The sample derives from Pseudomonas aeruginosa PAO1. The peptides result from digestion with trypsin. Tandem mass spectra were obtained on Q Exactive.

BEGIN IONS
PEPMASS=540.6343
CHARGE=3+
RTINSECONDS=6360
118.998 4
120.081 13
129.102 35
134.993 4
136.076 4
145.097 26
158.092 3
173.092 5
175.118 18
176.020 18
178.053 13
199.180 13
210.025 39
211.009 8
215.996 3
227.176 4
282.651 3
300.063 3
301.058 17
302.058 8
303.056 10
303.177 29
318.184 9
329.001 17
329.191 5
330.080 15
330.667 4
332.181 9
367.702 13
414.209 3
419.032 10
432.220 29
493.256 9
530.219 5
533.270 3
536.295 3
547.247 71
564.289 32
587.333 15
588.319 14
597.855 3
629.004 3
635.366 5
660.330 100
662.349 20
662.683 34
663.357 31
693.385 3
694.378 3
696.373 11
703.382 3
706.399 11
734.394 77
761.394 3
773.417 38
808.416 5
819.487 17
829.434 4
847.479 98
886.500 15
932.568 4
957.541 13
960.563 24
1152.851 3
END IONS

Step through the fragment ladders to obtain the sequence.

With a charge of 3+, the precursor at m/z 540.6343 amounts to 1618.881 Da as a neutral molecule.

y ladder, read from the C-terminal end, beginning with water plus a proton (19.018):
y1 175.118: +156.100 = R
y2 303.177: +128.059 = Q
y3 432.220: +129.043 = E
y4 547.247: +115.027 = D
y5 660.330: +113.083 = L/I
y6 773.417: +113.087 = L/I
y7 886.500: +113.083 = L/I
y8 957.541: +71.041 = A
What remains between the final y ion and the whole peptide (MH+)? 662.35 = an open gap

Reading the b ions from the N-terminus, with a proton (1.007) as the start:
b 493.256: +492.249 = an open gap
b 564.289: +71.033 = A
b 663.357: +99.068 = V
b 734.394: +71.037 = A
b 847.479: +113.085 = L/I
b 960.563: +113.084 = L/I

Combined: [492.249]AVALLLDEQR. These steps give only the mass of each gap. Leu and Ile weigh the same, so both are written L.

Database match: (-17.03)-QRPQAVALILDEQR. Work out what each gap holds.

492.249 Da is (-17.03)-QRPQ, whose residues add up to 492.244.
The peptide's calculated mass is 1618.879 Da.

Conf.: almost certain, 99%
Interpreted peaks: 158.092 y1-NH3+; 175.118 y1+; 199.180 internal LI-CO; 227.176 internal LI; 282.651 b5++; 303.177 y2+; 330.667 y5++; 332.181 b6++; 367.702 b7++; 414.209 y3-H2O+; 432.220 y3+; 493.256 b4+; 530.219 y4-NH3+; 536.295 a5+; 547.247 y4+; 564.289 b5+; 635.366 a6+; 660.330 y5+; 663.357 b6+; 706.399 a7+; 734.394 b7+; 773.417 y6+; 819.487 a8+; 847.479 b8+; 886.500 y7+; 932.568 a9+; 957.541 y8+; 960.563 b9+